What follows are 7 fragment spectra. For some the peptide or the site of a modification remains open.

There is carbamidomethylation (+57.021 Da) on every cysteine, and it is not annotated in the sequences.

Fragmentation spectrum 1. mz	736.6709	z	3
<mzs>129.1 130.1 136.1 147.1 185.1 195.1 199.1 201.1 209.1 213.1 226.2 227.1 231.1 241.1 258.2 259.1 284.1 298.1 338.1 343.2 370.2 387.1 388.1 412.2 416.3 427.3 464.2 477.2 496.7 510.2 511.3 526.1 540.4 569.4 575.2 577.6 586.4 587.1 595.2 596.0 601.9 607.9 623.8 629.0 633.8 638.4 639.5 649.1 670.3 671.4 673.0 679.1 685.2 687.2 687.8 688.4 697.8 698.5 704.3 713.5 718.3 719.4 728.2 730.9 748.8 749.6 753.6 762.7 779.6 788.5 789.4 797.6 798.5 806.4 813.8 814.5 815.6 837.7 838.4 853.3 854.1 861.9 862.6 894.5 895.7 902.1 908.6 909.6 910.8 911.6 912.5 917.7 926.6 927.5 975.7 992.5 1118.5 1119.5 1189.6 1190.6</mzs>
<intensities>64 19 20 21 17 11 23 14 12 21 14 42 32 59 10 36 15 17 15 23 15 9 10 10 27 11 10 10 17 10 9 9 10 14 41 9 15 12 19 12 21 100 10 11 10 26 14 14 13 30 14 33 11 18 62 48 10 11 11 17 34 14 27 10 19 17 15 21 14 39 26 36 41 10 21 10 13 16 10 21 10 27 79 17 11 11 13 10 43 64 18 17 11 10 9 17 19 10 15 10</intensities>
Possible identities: {"EEEPEAEEEEVAAKKS[Phospho]PVK": "very strong, 99%"}
Matched intensity: 35%
Taxon: Homo sapiens
Explained peaks: 147.1 y1; 343.2 y3; 510.2 y4; 638.4 y5; 908.6 y8; 697.8 y12²⁺; 762.7 y13²⁺; 797.6 y14²⁺; 862.6 y15²⁺; 910.8 y16²⁺; 607.9 y16³⁺; 975.7 y17²⁺; 259.1 b2; 388.1 b3; 685.2 b6; 814.5 b7; 129.1 y1-H2O; 412.2 y4-H3PO4; 540.4 y5-H3PO4; 241.1 b2-H2O; 231.1 a2; 370.2 b3-H2O or y7-H3PO4²⁺; 575.2 y16-H3PO4³⁺ or y15³⁺; 704.3 p-H3PO4³⁺; 730.9 p-H2O³⁺; 639.5 y5 isotope

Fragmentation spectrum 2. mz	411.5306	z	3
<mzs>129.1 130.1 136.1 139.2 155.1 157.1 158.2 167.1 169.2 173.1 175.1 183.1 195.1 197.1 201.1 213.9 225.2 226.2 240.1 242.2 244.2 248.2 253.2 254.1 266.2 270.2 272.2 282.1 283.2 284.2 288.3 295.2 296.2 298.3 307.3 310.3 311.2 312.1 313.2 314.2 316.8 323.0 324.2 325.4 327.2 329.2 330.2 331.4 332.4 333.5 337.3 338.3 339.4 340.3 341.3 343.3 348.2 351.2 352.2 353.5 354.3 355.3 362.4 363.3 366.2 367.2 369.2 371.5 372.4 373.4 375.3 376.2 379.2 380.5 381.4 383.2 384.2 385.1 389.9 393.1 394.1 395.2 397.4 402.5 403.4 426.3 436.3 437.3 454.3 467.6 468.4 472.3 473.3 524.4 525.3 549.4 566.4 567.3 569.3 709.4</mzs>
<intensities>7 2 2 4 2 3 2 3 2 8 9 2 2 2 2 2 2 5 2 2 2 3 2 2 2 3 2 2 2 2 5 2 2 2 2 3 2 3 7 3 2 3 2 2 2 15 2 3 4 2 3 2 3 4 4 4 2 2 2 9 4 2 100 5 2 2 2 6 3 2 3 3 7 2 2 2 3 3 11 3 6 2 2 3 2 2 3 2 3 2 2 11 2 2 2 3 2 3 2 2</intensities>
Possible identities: {"SLRDPAS[Phospho]PPGR": "very strong, 99%"}
Matched intensity: 15%
Taxon: Homo sapiens
Explained peaks: 175.1 y1; 329.2 y3; 426.3 y4; 472.3 b4; 569.3 b5; 389.9 y8-H3PO4²⁺; 709.4 b7-H3PO4; 173.1 a2; 473.3 b4 isotope

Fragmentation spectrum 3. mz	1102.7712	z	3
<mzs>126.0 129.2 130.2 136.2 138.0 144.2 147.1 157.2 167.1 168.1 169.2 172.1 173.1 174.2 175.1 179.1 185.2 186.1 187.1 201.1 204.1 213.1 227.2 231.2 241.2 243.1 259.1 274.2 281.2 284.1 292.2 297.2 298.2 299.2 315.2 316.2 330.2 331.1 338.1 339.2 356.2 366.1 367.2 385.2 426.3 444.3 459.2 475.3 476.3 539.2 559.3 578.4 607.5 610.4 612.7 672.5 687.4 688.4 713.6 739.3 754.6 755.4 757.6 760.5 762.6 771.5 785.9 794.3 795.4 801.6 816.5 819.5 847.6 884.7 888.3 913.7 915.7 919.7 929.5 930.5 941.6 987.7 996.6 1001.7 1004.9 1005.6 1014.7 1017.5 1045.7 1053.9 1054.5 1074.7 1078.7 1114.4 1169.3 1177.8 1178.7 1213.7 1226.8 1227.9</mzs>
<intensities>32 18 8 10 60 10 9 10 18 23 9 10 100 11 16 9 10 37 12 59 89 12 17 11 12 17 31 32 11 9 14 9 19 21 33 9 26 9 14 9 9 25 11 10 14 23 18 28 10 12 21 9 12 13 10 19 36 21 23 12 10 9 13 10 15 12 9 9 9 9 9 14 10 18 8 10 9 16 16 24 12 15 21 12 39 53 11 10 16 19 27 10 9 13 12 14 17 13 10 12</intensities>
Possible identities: {"TVEEPSNPEASSSTSVT[Phospho]PDVS[Phospho]DNEPDHYR": "moderate, 70%", "TVEEPSNPEASSSTS[Phospho]VTPDVS[Phospho]DNEPDHYR": "very weak, 10%", "TVEEPSNPEASSST[Phospho]SVTPDVS[Phospho]DNEPDHYR": "very weak, 5%"}
Taxon: Homo sapiens
Explained peaks (top candidate): 175.1 y1; 338.1 y2; 475.3 y3; 687.4 y5; 816.5 y6; 930.5 y7; 996.6 y16²⁺; 201.1 b2; 330.2 b3; 459.2 b4; 1054.5 b10; 157.2 y1-H2O; 1114.4 y9-H3PO4; 1213.7 y10-H3PO4; 739.3 b7-H2O; 173.1 a2; 136.2 imm(Y); 476.3 y3 isotope; 688.4 y5 isotope

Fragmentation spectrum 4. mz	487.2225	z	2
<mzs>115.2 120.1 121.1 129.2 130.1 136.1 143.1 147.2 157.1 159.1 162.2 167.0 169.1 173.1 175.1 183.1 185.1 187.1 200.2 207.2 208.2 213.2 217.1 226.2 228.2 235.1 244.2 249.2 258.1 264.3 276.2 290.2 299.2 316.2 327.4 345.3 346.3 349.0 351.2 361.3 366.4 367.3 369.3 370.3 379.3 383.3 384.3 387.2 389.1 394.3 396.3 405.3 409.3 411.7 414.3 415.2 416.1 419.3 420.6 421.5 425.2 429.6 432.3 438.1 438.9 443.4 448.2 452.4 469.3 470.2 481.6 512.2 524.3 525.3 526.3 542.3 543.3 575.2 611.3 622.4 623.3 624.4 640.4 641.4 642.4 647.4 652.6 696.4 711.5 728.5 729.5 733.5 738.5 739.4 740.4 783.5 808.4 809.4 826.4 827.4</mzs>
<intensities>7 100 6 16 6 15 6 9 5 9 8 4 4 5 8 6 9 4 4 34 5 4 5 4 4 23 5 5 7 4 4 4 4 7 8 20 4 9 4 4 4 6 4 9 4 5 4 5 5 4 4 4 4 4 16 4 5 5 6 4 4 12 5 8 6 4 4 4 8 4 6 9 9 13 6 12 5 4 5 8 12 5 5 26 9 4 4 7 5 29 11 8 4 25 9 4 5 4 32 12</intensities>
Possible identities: {"FSVQS[Phospho]PTK": "strong, 85%", "FSVQSPT[Phospho]K": "very weak, 10%"}
Matched intensity: 37%
Taxon: Homo sapiens
Explained peaks (top candidate): 147.2 y1; 345.3 y3; 512.2 y4; 739.4 y6; 370.3 y6²⁺; 826.4 y7; 235.1 b2; 827.4 b7; 129.2 y1-H2O; 414.3 y4-H3PO4; 542.3 y5-H3PO4; 641.4 y6-H3PO4; 728.5 y7-H3PO4; 808.4 y7-H2O; 217.1 b2-H2O; 316.2 b3-H2O; 611.3 b5-H2O; 207.2 a2; 415.2 y4-H3PO4 isotope; 543.3 y5-H3PO4 isotope; 642.4 y6-H3PO4 isotope; 740.4 y6 isotope

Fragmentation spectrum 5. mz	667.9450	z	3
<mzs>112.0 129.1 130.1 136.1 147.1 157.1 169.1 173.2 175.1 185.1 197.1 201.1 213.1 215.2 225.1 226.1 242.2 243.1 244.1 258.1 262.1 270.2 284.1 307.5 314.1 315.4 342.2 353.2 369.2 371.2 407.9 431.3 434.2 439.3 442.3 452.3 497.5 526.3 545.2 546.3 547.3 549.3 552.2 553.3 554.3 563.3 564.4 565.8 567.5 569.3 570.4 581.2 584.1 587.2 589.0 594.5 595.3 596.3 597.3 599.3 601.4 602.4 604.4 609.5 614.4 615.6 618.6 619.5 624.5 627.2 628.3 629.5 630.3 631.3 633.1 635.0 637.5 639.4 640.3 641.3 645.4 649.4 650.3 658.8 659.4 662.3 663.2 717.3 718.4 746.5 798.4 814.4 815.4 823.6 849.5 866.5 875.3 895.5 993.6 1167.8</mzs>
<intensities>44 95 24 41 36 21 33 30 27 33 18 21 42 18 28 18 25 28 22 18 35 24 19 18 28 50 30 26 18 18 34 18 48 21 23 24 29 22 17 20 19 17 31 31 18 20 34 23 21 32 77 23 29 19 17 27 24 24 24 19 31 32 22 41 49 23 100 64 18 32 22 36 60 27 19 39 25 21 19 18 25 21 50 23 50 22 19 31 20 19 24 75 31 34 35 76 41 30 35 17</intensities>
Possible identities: {"SHS[Phospho]PSSPDPDTPSPVGDSR": "moderate, 80%", "SHSPSS[Phospho]PDPDTPSPVGDSR": "very weak, 10%"}
Taxon: Homo sapiens
Explained peaks (top candidate): 175.1 y1; 262.1 y2; 434.2 y4; 630.3 y6; 717.3 y7; 814.4 y8; 407.9 y8²⁺; 564.4 y11²⁺; 225.1 b2; 875.3 b8; 594.5 b12-H3PO4²⁺ or b11²⁺; 635.0 p-H3PO4³⁺; 631.3 y6 isotope; 815.4 y8 isotope

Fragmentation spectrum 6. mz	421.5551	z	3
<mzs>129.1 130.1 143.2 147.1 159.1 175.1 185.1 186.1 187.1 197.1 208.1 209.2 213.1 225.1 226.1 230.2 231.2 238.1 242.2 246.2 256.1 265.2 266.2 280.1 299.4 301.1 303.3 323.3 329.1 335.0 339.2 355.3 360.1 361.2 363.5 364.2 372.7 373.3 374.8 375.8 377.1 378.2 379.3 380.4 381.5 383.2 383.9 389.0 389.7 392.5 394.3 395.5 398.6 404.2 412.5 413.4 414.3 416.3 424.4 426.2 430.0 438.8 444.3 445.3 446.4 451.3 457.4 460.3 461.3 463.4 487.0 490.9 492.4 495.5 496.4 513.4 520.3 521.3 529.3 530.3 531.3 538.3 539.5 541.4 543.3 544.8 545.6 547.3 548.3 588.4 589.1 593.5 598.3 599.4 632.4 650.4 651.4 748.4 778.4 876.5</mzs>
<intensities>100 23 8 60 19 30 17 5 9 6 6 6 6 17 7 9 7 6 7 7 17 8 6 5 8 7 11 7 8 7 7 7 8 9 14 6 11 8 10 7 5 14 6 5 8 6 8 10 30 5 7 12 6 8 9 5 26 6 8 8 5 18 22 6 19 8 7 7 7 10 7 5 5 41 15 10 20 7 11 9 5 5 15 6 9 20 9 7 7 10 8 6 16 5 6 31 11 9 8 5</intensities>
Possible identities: {"SSVIKHS[Phospho]PTVK": "very strong, 99%"}
Matched intensity: 43%
Taxon: Homo sapiens
Explained peaks: 147.1 y1; 444.3 y4; 748.4 y6; 374.8 y6²⁺; 876.5 y7; 438.8 y7²⁺; 495.5 y8²⁺; 544.8 y9²⁺; 588.4 y10²⁺; 175.1 b2; 129.1 y1-H2O; 513.4 y5-H3PO4; 650.4 y6-H3PO4; 778.4 y7-H3PO4; 389.7 y7-H3PO4²⁺; 446.4 y8-H3PO4²⁺; 539.5 y10-H3PO4²⁺; 256.1 b3-H2O; 361.2 b7-H3PO4²⁺; 460.3 b9-H3PO4²⁺; 389.0 p-H3PO4³⁺; 445.3 y4 isotope; 651.4 y6-H3PO4 isotope

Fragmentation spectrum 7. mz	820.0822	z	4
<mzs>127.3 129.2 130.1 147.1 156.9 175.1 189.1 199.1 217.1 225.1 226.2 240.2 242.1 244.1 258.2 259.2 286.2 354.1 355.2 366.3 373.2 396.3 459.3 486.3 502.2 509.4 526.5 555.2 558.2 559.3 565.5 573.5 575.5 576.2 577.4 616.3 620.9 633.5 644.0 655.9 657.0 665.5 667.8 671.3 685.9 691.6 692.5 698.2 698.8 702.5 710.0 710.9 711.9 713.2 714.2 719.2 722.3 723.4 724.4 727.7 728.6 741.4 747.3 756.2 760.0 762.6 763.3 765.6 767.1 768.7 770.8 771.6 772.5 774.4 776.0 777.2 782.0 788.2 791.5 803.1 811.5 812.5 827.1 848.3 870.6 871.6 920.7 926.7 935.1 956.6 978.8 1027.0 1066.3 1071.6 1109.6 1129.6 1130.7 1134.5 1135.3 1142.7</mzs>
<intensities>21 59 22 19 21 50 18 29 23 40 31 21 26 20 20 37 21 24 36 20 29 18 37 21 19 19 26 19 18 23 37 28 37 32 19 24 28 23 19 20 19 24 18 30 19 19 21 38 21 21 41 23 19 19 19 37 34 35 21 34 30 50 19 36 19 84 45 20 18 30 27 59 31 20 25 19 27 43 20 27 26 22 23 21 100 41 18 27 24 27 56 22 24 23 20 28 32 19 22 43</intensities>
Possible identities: {"DS[Phospho]TSLSSESSSSSSESEEEDVGEYRPHHR": "very weak, 35%", "DSTS[Phospho]LSSESSSSSSESEEEDVGEYRPHHR": "very weak, 15%", "DST[Phospho]SLSSESSSSSSESEEEDVGEYRPHHR": "very weak, 10%", "DSTSLS[Phospho]SESSSSSSESEEEDVGEYRPHHR": "very weak, 5%"}
Explained peaks (top candidate): 175.1 y1; 225.1 y3²⁺; 702.5 y5; 633.5 y10²⁺; 762.6 y12²⁺; 870.6 y14²⁺; 935.1 y15²⁺; 978.8 y16²⁺; 768.7 y20³⁺; 671.3 b6; 1142.7 b22²⁺; 486.3 b5-H3PO4

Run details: Source organism: Homo sapiens. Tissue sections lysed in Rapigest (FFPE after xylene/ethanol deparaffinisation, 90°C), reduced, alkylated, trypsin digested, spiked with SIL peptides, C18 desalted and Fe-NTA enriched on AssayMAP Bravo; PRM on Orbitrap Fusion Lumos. The instrument used was Orbitrap Fusion Lumos. The fragment scans are low resolution (about ±0.5 m/z).